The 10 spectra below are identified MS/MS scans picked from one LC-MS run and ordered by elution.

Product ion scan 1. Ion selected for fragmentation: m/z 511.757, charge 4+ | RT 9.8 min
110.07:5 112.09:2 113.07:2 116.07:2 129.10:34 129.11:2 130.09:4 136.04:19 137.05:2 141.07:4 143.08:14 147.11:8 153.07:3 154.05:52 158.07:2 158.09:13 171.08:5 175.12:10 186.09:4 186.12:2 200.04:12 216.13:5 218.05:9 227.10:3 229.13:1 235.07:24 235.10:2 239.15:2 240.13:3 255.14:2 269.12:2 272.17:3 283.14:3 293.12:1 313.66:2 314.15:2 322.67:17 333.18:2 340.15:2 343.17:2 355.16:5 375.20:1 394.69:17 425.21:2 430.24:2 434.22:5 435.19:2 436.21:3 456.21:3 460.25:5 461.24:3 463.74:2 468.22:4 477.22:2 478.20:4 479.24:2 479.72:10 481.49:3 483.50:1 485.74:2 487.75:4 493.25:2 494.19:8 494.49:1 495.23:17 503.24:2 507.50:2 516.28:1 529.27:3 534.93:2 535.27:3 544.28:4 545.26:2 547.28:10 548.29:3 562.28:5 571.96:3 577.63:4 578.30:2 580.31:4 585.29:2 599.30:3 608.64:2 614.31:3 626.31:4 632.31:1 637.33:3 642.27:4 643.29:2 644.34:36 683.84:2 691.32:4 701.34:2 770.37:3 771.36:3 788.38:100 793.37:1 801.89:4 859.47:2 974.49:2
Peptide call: NAQKSNQNGKDSKPSSTPR (99%)
Formula: C81H138N30O32
Matched intensity: 24%
Backbone bonds with an ion: 13 of 18
From protein: Nucleophosmin (NPM1, P06748)
Stretches of unproven order: N1-A2, N6-Q7, G9-K10, S12-K13, S16-T17
Interpreted peaks: 644.34 = y6, 322.67 = y6^2, 158.09 = a2, 547.28 = y5, 175.12 = y1, 460.25 = y4, 186.09 = b2, 577.63 = y16^3, 801.89 = y15^2, 487.75 = y9^2, 580.31 = y11^2, 637.33 = y12^2, 529.27 = b5, 535.27 = y15^3+i, 272.17 = y2, 507.50 = precursor-NH3^4, 314.15 = b3, 974.49 = y9, 129.11 = imm(R), 859.47 = y8, 255.14 = y2-NH3, 430.24 = y8^2, 112.09 = imm(R-NH3), 313.66 = y6-H2O^2, 534.93 = y15^3, 425.21 = b4-NH3, 479.24 = y9-NH3^2, 793.37 = y15-NH3^2
Apparently also in the isolation window: SM[Oxidation]PEQTGEK, 2+, precursor 511.72. Ions: 147.11 = y1, 235.07 = b2, 333.18 = y3, 434.22 = y4, 562.28 = y5, 691.32 = y6, 788.38 = y7

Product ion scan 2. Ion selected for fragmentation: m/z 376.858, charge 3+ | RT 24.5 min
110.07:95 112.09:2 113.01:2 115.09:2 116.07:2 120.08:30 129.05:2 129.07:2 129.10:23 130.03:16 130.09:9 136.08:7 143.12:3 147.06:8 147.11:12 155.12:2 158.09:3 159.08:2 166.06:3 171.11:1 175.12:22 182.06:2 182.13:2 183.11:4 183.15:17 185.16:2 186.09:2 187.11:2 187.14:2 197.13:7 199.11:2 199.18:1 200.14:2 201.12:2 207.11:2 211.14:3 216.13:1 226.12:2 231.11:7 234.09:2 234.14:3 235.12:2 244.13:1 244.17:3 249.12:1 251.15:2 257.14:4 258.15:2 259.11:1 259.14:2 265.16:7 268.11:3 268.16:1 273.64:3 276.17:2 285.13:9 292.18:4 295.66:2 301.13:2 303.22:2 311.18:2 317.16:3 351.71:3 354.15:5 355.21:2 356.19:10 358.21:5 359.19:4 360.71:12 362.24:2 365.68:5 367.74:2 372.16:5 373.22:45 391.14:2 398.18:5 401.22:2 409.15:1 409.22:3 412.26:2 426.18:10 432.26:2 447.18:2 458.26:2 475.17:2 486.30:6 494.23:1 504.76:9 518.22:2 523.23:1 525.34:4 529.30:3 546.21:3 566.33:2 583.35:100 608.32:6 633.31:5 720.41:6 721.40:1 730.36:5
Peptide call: C[+71.0371]SFHPIPTR (90%)
From protein: Probable JmjC domain-containing histone demethylation protein 2C (JMJD1C, Q15652)
Interpreted peaks: 583.35 = y5, 110.07 = imm(H), 373.22 = y3, 120.08 = imm(F), 175.12 = y1, 183.15 = int. PI-CO, 360.71 = y6^2, 356.19 = y3-NH3, 285.13 = int. FH, 147.06 = a1, 720.41 = y6, 486.30 = y4, 372.16 = int. SFH, 354.15 = int. SFH-H2O, 292.18 = y5^2, 211.14 = int. PI, 546.21 = b4, 158.09 = y1-NH3, 351.71 = y6-H2O^2, 518.22 = a4, 391.14 = b3-H2O, 199.11 = int. PT, 187.11 = y3^2, 112.09 = imm(R-NH3), 355.21 = y3-H2O, 566.33 = y5-NH3, 276.17 = y2, 234.09 = a2, 235.12 = int. HP, 259.14 = y2-NH3, 409.15 = b3, 171.11 = int. PT-CO

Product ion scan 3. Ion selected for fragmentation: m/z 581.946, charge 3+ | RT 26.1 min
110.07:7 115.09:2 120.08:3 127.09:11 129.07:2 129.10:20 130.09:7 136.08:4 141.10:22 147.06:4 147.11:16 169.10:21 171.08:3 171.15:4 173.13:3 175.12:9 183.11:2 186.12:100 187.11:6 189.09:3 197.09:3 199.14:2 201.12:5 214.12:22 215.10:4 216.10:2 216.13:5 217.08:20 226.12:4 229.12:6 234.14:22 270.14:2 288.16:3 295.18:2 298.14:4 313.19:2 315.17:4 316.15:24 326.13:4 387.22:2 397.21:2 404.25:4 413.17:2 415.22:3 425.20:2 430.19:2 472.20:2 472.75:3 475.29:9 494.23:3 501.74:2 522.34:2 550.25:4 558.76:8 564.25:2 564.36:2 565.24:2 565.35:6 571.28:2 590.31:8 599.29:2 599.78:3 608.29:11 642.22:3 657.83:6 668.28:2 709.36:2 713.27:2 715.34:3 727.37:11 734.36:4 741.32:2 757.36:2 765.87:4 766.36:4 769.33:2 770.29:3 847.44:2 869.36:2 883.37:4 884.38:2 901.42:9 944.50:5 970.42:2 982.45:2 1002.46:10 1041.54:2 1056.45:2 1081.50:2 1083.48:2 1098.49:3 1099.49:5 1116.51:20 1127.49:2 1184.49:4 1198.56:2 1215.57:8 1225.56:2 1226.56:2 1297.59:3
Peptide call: NVTDVVNTC[+71.0371]HDAGISK (90%)
From protein: RNA-splicing ligase RtcB homolog (RTCB, Q9Y3I0)
Interpreted peaks: 186.12 = a2, 316.15 = int. VTD, 234.14 = y2, 214.12 = b2, 217.08 = int. TD, 1116.51 = y10, 129.10 = y1-H2O, 147.11 = y1, 727.37 = y7, 608.29 = y11^2, 1002.46 = y9, 901.42 = y8, 475.29 = y5, 590.31 = y6, 1215.57 = y11, 558.76 = y10^2, 130.09 = y1-NH3, 110.07 = imm(H), 657.83 = y12^2, 1099.49 = y10-NH3, 201.12 = int. VT, 216.13 = y2-H2O, 765.87 = y14^2, 550.25 = y10-NH3^2, 298.14 = b3-NH3, 315.17 = b3, 171.15 = int. VV-CO, 404.25 = y4, 189.09 = int. TD-CO, 197.09 = b2-NH3, 415.22 = int. VTDV, 1098.49 = y10-H2O, 599.78 = y11-NH3^2, 715.34 = y13^2, 173.13 = int. VT-CO, 599.29 = y11-H2O^2, 884.38 = y8-NH3, 501.74 = y9^2, 709.36 = y7-H2O, 183.11 = int. VT-H2O, 313.19 = int. VVN, 129.07 = int. AG, 199.14 = int. VV, 413.17 = b4-NH3, 387.22 = y4-NH3, 216.10 = int. NT, 430.19 = b4

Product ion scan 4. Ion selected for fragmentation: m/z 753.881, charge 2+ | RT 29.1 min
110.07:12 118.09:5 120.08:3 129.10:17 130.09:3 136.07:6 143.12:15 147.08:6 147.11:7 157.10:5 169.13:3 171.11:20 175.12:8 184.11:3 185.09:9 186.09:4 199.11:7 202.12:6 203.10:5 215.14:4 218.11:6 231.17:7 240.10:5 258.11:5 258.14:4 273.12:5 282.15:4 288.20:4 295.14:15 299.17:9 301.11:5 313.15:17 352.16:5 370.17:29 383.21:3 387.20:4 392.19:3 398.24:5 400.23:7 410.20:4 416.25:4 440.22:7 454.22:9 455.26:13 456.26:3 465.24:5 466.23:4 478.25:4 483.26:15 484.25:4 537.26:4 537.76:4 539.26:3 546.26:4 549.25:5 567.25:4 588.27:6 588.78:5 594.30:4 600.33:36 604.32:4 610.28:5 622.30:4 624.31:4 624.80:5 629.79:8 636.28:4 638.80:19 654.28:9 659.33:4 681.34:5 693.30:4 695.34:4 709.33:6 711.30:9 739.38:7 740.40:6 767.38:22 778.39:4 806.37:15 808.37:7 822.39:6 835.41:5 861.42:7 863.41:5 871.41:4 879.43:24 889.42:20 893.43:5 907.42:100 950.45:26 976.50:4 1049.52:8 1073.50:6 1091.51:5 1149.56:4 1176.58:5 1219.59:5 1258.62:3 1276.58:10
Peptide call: TPSGSHSGPVPSQGLV (99%)
Formula: C64H103N19O23
Matched intensity: 57%
Backbone bonds with an ion: 10 of 15
From protein: Probable ATP-dependent RNA helicase DDX49 (DDX49, Q9Y6V7)
Stretches of unproven order: T1-P2, S3-H6, P11-S12
Interpreted peaks: 907.42 = b10, 600.33 = y6, 370.17 = int. PSQG, 879.43 = a10, 171.11 = a2, 889.42 = b10-H2O, 638.80 = b14^2, 313.15 = int. PSQ, 483.26 = int. PSQGL, 295.14 = int. PSQ-H2O, 110.07 = imm(H), 1276.58 = b14, 711.30 = b8, 454.22 = b10^2, 654.28 = b7, 185.09 = int. PS, 299.17 = int. QGL, 629.79 = b14-H2O^2, 231.17 = y2, 199.11 = b2, 808.37 = b9, 1073.50 = b12-H2O, 549.25 = b6-H2O, 398.24 = y4-H2O, 610.28 = b13^2, 1091.51 = b12, 1219.59 = b13, 273.12 = int. SQG, 118.09 = y1, 157.10 = int. PS-CO, 636.28 = b7-H2O, 416.25 = y4, 537.26 = b12-H2O^2, 546.26 = b12^2, 567.25 = b6, 186.09 = int. QG, 693.30 = b8-H2O, 258.14 = a3, 288.20 = y3, 695.34 = b15^2, 539.26 = a6

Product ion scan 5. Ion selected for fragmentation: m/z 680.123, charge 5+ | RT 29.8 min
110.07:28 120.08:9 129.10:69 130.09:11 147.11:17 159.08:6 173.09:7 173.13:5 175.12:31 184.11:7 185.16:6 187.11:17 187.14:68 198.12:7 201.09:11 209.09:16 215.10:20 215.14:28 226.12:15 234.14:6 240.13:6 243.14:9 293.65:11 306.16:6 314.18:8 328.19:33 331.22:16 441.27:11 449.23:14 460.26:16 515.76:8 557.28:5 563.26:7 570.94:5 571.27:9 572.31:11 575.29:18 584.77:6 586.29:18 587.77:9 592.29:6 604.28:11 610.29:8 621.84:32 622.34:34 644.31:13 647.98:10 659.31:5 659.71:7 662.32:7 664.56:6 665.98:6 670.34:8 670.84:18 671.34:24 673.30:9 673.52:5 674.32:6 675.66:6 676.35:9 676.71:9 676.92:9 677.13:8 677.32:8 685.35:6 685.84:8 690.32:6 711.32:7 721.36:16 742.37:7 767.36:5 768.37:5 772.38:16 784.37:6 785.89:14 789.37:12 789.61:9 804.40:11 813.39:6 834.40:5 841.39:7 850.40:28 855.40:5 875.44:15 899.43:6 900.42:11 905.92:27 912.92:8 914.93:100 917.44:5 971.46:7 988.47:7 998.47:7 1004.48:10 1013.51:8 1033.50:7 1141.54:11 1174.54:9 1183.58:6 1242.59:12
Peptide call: NKAELADSMKNEAGIDEGHVIGESESVHSGASK (90%)
Formula: C139H226N42O55S
Matched intensity: 23%
Backbone bonds with an ion: 13 of 32
From protein: Isoform 4 of Microtubule-associated protein 4 (MAP4, P27816-4)
Stretches of unproven order: N1-K2, E4-D7, S8-E12, A13-I15, E17-V20, G22-E23, S24-V27, S29-A31
Interpreted peaks: 129.10 = y1-H2O, 110.07 = imm(H), 586.29 = y6, 147.11 = y1, 226.12 = b2-NH3, 449.23 = y5, 644.31 = y13^2, 900.42 = b17-NH3^2, 293.65 = y6^2, 130.09 = y1-NH3, 587.77 = y12^2, 1174.54 = y12, 243.14 = b2, 676.71 = precursor-NH3^5, 912.92 = y18^2, 314.18 = b3, 742.37 = b7, 1033.50 = y21^2, 173.09 = y4-NH3^2, 988.47 = y10, 234.14 = y2, 855.40 = y17^2
Apparently also in the isolation window: DVLLQVDDERR, 2+, precursor 679.35. Ions: 175.12 = y1, 215.10 = b2, 328.19 = b3, 331.22 = y2, 441.27 = b4, 460.26 = y3, 575.29 = y4, 917.44 = y7

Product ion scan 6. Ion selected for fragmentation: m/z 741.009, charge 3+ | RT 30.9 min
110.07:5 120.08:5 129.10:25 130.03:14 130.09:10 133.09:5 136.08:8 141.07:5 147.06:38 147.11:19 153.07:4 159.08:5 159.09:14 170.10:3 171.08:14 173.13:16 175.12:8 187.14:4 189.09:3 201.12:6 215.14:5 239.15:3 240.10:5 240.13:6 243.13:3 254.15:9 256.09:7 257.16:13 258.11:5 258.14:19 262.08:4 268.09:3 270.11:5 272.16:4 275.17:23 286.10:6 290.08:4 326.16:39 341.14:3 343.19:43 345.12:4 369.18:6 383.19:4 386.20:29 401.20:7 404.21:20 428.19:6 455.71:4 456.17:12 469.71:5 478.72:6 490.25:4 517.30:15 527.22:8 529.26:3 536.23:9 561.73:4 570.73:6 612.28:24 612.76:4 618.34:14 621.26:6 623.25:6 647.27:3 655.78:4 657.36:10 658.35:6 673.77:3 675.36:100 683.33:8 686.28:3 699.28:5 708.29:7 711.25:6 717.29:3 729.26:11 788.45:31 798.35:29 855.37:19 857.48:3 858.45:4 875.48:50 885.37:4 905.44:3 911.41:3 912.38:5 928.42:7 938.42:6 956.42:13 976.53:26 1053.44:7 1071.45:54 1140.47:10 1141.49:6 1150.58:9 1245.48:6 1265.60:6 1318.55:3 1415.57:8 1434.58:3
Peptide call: WRPGDADGTDC[+71.0371]TSIGTIEQK (90%)
From protein: Death-inducer obliterator 1 (DIDO1, Q9BTC0)
Interpreted peaks: 675.36 = y6, 1071.45 = b10, 875.48 = y8, 343.19 = b2, 326.16 = b2-NH3, 788.45 = y7, 798.35 = b7, 386.20 = y3-H2O, 976.53 = y9, 129.10 = y1-H2O, 612.28 = b5, 275.17 = y2, 404.21 = y3, 855.37 = b8, 147.11 = y1, 258.14 = y2-NH3, 173.13 = int. SI-CO, 517.30 = y4, 171.08 = int. TS-H2O, 618.34 = y5, 159.09 = imm(W), 257.16 = y2-H2O, 956.42 = b9, 657.36 = y6-H2O, 130.09 = y1-NH3, 1150.58 = y10, 536.23 = b10^2, 254.15 = int. IGT-H2O, 527.22 = b10-H2O^2, 1415.57 = b13-H2O, 683.33 = b6, 401.20 = int. GTIE, 708.29 = b13-H2O^2, 1053.44 = b10-H2O, 623.25 = b11^2, 658.35 = y6-NH3, 1265.60 = y11, 938.42 = b9-H2O, 478.72 = b9^2, 1245.48 = b11, 201.12 = int. SI, 428.19 = b8^2, 270.11 = int. PGD, 469.71 = b9-H2O^2, 159.08 = int. GT, 258.11 = int. EQ, 215.14 = int. TI, 240.10 = int. EQ-H2O, 141.07 = int. GT-H2O, 187.14 = int. TI-CO, 262.08 = int. DC[+71.0371]-CO, 290.08 = int. DC[+71.0371], 272.16 = int. IGT, 858.45 = y8-NH3, 717.29 = b13^2, 341.14 = int. PGDA, 243.13 = int. IE, 189.09 = int. TS, 673.77 = b12^2, 857.48 = y8-H2O

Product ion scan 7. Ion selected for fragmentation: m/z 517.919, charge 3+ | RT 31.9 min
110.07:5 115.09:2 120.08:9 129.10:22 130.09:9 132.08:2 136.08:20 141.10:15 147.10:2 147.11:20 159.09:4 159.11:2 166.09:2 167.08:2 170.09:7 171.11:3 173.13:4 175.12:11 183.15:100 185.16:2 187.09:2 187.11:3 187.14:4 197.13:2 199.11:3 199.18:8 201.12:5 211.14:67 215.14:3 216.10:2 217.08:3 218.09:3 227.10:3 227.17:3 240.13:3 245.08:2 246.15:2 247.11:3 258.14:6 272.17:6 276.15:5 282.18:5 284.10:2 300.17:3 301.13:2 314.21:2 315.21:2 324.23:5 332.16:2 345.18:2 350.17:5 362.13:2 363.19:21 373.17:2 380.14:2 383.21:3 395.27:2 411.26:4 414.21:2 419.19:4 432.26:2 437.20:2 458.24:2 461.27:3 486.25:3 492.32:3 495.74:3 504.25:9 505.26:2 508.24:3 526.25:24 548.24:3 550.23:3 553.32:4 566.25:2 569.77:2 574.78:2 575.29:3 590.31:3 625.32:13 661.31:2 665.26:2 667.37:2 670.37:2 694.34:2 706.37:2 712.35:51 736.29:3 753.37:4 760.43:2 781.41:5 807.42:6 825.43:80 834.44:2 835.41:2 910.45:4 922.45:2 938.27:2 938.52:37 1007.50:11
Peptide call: LWNMPENNGLHAR (90%)
Formula: C67H102N22O19S
Matched intensity: 10%
Backbone bonds with an ion: 9 of 12
From protein: Lariat debranching enzyme (DBR1, Q9UK59)
Stretches of unproven order: L1-W2, G9-L10
Interpreted peaks: 1007.50 = y9, 175.12 = y1, 504.25 = y9^2, 272.17 = a2, 110.07 = imm(H), 781.41 = y7, 159.09 = imm(W), 910.45 = y8, 553.32 = y5, 300.17 = b2, 383.21 = y3, 495.74 = y9-NH3^2, 414.21 = b3, 569.77 = y10^2, 246.15 = y2

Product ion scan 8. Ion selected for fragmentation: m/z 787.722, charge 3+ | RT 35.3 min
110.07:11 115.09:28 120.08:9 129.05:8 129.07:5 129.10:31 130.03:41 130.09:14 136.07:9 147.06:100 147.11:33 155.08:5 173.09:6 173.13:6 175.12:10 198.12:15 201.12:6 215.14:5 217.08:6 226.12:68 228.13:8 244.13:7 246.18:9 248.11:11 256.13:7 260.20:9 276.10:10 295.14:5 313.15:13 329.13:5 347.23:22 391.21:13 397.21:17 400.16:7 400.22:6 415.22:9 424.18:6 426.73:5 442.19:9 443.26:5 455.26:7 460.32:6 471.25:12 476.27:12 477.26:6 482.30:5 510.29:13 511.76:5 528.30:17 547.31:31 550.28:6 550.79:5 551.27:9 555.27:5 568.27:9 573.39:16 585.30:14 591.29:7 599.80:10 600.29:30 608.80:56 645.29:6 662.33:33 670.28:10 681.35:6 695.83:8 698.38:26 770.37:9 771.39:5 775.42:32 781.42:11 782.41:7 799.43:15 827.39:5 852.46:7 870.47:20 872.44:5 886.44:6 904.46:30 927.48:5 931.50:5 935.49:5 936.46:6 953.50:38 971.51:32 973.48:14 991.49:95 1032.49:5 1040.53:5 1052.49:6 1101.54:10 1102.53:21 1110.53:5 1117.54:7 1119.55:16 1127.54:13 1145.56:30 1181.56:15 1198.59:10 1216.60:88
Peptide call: DKGGINLTATC[+71.0371]PQSELDAETVK (90%)
From protein: Developmentally-regulated GTP-binding protein 1 (DRG1, Q9Y295)
Interpreted peaks: 991.49 = y9, 1216.60 = y11, 226.12 = b2-H2O, 608.80 = y11^2, 953.50 = b10-H2O, 662.33 = y6, 147.11 = y1, 775.42 = y7, 971.51 = b10, 547.31 = y5, 129.10 = y1-H2O, 1145.56 = b11, 600.29 = y11-NH3^2, 904.46 = y8, 698.38 = b7, 347.23 = y3, 1102.53 = y10-NH3, 870.47 = b9, 1119.55 = y10, 799.43 = b8, 585.30 = b6, 130.09 = y1-NH3, 973.48 = y9-H2O, 313.15 = int. PQS, 391.21 = b8-H2O^2, 1127.54 = b11-H2O, 476.27 = y4, 471.25 = b5, 781.42 = b8-H2O, 248.11 = int. TC[+71.0371]-CO, 276.10 = int. TC[+71.0371], 599.80 = y11-H2O^2, 1198.59 = y11-H2O, 1101.54 = y10-H2O, 551.27 = y10-H2O^2, 246.18 = y2, 442.19 = int. PQSE, 568.27 = b6-NH3, 228.13 = int. IN, 695.83 = y12^2, 782.41 = b8-NH3, 852.46 = b9-H2O, 244.13 = b2, 400.16 = int. C[+71.0371]PQ, 173.09 = int. TA, 400.22 = b8^2, 173.13 = int. TV-CO, 681.35 = b7-NH3, 201.12 = int. TV, 886.44 = y8-H2O, 217.08 = int. SE, 477.26 = b10-H2O^2, 295.14 = int. PQS-H2O, 215.14 = int. LT, 426.73 = b9-H2O^2, 443.26 = a5, 155.08 = int. TA-H2O, 555.27 = int. PQSEL

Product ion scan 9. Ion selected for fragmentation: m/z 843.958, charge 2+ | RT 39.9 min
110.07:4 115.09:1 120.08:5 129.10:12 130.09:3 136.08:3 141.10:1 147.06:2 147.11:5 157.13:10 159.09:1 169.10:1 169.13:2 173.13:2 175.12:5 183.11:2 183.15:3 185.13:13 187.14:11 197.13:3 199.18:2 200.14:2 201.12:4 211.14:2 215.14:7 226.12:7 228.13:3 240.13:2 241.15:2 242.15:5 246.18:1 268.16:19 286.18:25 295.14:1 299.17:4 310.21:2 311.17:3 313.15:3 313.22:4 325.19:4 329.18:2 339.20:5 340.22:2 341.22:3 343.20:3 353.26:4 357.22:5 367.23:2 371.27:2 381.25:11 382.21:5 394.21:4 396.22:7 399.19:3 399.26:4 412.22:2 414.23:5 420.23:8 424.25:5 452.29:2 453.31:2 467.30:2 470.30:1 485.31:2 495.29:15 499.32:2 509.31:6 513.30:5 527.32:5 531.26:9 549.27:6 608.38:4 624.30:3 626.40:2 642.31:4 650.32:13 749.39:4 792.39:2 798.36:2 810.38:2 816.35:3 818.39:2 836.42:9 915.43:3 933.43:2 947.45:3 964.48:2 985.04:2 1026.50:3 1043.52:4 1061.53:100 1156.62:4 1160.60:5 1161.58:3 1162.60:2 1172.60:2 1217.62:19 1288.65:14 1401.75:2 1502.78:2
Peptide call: AITIAGVPQSVTEC[+71.0371]VK (90%)
From protein: Poly(rC)-binding protein 1 (PCBP1, Q15365)
Interpreted peaks: 1061.53 = y9, 286.18 = b3, 268.16 = b3-H2O, 1217.62 = y11, 1288.65 = y12, 650.32 = y5, 185.13 = b2, 129.10 = y1-H2O, 381.25 = b4-H2O, 187.14 = int. IT-CO, 157.13 = a2, 531.26 = y9^2, 836.42 = y7, 420.23 = y3, 215.14 = int. IT, 226.12 = int. PQ, 549.27 = y4, 509.31 = b6-H2O, 382.21 = int. GVPQ, 527.32 = b6, 1160.60 = y10, 147.11 = y1, 242.15 = int. IAG, 1043.52 = y9-H2O, 608.38 = b7-H2O, 399.26 = b4, 749.39 = y6, 642.31 = int. PQSVTE, 201.12 = int. VT, 325.19 = int. VPQ, 228.13 = int. AGV, 197.13 = int. VP, 343.20 = int. TIAG, 130.09 = y1-NH3, 341.22 = int. IAGV, 947.45 = y8-NH3, 313.15 = int. PQS, 173.13 = int. VT-CO, 1401.75 = y13, 412.22 = int. VPQS, 452.29 = b5-H2O, 964.48 = y8, 1502.78 = y14, 169.13 = int. VP-CO, 183.11 = int. VT-H2O, 499.32 = a6, 470.30 = b5, 295.14 = int. PQS-H2O, 246.18 = y2

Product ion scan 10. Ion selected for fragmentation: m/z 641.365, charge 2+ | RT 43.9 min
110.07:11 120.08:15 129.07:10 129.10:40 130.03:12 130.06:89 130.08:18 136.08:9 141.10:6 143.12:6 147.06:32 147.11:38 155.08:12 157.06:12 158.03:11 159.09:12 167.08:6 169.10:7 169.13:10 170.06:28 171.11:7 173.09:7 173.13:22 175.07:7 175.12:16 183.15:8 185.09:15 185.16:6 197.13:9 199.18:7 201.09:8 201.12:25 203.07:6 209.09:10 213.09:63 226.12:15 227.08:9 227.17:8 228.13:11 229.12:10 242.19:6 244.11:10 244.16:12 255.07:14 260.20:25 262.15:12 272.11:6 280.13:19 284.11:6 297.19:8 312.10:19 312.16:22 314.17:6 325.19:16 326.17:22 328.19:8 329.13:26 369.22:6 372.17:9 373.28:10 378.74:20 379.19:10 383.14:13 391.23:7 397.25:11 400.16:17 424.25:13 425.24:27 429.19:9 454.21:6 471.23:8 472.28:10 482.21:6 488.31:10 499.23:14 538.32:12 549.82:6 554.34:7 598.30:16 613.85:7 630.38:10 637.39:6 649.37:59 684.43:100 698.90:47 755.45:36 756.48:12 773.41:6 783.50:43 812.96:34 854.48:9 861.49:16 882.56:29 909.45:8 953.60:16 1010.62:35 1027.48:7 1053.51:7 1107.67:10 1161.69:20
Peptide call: C[+71.0371]PGAVVPVDLLK (90%)
From protein: Constitutive coactivator of PPAR-gamma-like protein 2 (FAM120C, Q9NX05)
Interpreted peaks: 684.43 = y6, 783.50 = y7, 129.10 = y1-H2O, 147.11 = y1, 1010.62 = y10, 147.06 = a1, 882.56 = y8, 425.24 = int. PVDL, 329.13 = b3, 260.20 = y2, 312.16 = int. PVD, 130.08 = y1-NH3, 400.16 = b4, 598.30 = b6, 953.60 = y9, 325.19 = int. PGAV, 226.12 = int. PGA, 499.23 = b5, 424.25 = int. PGAVV, 538.32 = int. PVDLL, 228.13 = int. GAV, 373.28 = y3, 1107.67 = y11, 488.31 = y4, 244.11 = a2, 372.17 = a4, 328.19 = int. VDL, 909.45 = b9, 554.34 = y11^2, 272.11 = b2, 242.19 = y2-H2O

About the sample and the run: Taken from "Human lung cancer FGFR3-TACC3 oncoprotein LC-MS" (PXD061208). The sample was taken from Homo sapiens. The sample: strain: A549; material: cell lysate immunoprecipitate; genotype: FGFR3 overexpression; extract: anti-FLAG immunoprecipitation. The protein sample was treated with trypsin for digestion. The fragmentation method was HCD, and the measurements were made on Orbitrap Exploris 480.